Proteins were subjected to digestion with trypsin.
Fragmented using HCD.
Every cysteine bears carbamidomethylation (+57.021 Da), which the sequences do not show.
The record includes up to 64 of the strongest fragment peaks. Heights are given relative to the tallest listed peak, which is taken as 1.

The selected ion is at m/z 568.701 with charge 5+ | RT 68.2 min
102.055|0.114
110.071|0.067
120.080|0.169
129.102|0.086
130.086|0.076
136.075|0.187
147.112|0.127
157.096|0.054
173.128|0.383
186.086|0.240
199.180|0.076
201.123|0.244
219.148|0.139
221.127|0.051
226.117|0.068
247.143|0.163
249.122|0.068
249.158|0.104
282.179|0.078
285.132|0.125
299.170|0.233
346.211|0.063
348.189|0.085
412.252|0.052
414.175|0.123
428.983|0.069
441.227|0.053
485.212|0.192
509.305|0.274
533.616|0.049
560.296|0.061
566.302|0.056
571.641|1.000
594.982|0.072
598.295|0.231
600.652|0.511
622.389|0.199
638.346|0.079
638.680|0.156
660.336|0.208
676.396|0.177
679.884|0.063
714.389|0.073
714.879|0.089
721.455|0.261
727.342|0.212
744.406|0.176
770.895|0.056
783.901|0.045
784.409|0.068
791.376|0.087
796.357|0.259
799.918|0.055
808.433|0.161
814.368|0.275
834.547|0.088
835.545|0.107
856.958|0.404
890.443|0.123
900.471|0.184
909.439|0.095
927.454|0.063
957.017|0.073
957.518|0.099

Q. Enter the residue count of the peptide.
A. 24 residues long.

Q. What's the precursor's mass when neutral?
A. From (m/z − 1.00728) × 5 we get 2838.469 Da.

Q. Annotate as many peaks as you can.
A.
- y14+++, 571.64
- y15+++, 600.65
- y14++, 856.96
- int(SI-CO), 173.13
- b7+, 814.37
- b7-H2O+, 796.36
- int(SI), 201.12
- b5+, 598.30
- b6+, 727.34
- b4+, 485.21
- y15++, 900.47
- y12++, 744.41
- F immonium, 120.08
- y13++, 808.43
- y16+++ isotope, 638.68
- y1+, 147.11
- b2+, 285.13
- b3+, 414.18
- E immonium, 102.06
- y16++ isotope, 957.52
- b8-H2O+, 909.44
- y1-H2O+, 129.10
- y16+++, 638.35
- y1-NH3+, 130.09
- y16++, 957.02
- int(PQ), 226.12
- H immonium, 110.07
- y11++, 679.88
- b8+, 927.45
- y13-NH3++, 799.92

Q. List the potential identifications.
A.
  FHEALESILSPQETLKERDENLLK (firm, 99%)